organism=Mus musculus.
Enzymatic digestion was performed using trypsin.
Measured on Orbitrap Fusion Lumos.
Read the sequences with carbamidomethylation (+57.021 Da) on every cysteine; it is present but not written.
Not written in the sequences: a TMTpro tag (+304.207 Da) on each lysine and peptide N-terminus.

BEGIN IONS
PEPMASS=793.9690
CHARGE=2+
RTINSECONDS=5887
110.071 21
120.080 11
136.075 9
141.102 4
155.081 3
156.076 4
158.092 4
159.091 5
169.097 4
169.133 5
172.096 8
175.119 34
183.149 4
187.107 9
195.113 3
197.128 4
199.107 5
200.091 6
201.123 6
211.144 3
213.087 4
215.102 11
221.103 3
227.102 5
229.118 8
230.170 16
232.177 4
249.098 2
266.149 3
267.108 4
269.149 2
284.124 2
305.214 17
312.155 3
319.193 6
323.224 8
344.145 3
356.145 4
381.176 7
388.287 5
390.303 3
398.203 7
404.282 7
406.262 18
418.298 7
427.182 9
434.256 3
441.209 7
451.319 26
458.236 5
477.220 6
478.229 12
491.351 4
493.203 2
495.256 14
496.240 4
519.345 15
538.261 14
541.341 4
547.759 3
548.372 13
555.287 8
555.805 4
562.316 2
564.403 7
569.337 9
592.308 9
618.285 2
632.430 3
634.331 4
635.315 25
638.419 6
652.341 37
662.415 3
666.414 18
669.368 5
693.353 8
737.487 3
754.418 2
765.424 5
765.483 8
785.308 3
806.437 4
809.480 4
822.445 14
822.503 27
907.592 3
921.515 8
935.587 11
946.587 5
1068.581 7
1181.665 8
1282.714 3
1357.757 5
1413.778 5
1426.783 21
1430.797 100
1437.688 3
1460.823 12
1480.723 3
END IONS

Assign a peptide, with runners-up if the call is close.
TLFVGLPPPADR
Estimated probability: 90%
Not ruled out: none

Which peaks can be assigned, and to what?
120.080: imm. F, 158.092: y1-NH3, 175.119: y1, 266.149: PPA internal, 284.124: PAD internal, 305.214: tag ion, 381.176: PPAD internal, 406.262: b1, 441.209: y4-NH3, 458.236: y4, 478.229: PPPAD internal, 491.351: a2, 519.345: b2, 538.261: y5-NH3, 555.287: y5, 634.331: y6-H2O, 635.315: y6-NH3, 638.419: a3, 652.341: y6, 666.414: b3, 737.487: a4, 765.424: y7, 765.483: b4, 822.445: y8, 822.503: b5, 907.592: a6, 921.515: y9, 935.587: b6, 1068.581: y10, 1181.665: y11

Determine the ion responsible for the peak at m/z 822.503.
The peak at m/z 822.503 is b5: the first 5 residues (TLFVG), charge 1+.

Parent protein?
Nuclear valosin-containing protein-like (Nvl, Q9DBY8), residues 742 to 753.

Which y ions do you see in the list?
y1, y4, y5, y6, y7, y8, y9, y10 and y11.